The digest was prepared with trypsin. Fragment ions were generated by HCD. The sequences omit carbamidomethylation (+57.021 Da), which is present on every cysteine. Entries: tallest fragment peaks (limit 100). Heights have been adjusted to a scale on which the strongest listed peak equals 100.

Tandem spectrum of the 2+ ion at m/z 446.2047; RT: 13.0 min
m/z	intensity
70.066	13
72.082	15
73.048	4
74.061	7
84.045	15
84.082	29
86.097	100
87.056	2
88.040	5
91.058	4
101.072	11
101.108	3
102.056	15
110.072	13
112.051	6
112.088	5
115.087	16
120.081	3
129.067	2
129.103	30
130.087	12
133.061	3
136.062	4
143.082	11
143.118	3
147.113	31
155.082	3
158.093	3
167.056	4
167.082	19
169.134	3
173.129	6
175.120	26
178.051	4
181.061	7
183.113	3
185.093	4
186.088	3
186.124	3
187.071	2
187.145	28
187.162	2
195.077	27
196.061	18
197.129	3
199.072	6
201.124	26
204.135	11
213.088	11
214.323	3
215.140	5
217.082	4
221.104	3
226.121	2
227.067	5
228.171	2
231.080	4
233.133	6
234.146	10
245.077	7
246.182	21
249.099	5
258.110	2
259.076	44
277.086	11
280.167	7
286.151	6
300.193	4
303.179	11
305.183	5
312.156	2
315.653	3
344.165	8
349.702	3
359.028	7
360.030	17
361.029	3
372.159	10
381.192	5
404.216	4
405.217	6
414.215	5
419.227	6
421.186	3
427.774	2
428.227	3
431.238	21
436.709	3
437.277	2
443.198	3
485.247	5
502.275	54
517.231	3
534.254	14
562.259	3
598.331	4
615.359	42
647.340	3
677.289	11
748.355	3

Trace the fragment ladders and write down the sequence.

The precursor ion at m/z 446.2047 carries charge 2+, so its neutral mass is 890.395 Da.

y series | from C-terminus | start H2O + H+ (19.018):
y1 147.113: +128.095 = K
y2 234.146: +87.033 = S
y3 305.183: +71.037 = A
y4 419.227: +114.044 = N
y5 534.254: +115.027 = D
y6 647.340: +113.086 = L/I
Taking the last y ion from MH+ leaves 244.06 = a mass that would fit D + E

These singly charged ions give only part of the sequence: {244.06}LDNASK. L = Leu or Ile.

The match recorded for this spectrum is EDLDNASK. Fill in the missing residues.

The gap of 244.06 is ED, calculated 244.070.
Its calculated mass is 890.398 Da, and the precursor gives 890.395.

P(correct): 0.99
Peak labels: Imm-E-H2O (84.045) | Imm-K-NH3 (84.082) | Imm-L/I (86.097) | Imm-N (87.056) | Imm-D (88.040) | Imm-K (101.108) | a1 (102.056) | y1-H2O (129.103) | y1-NH3 (130.087) | y1 (147.113) | a2 (217.082) | b2-H2O (227.067) | y2 (234.146) | b2 (245.077) | y3 (305.183) | y4 (419.227) | y5-NH3 (517.231) | y5 (534.254) | y6 (647.340)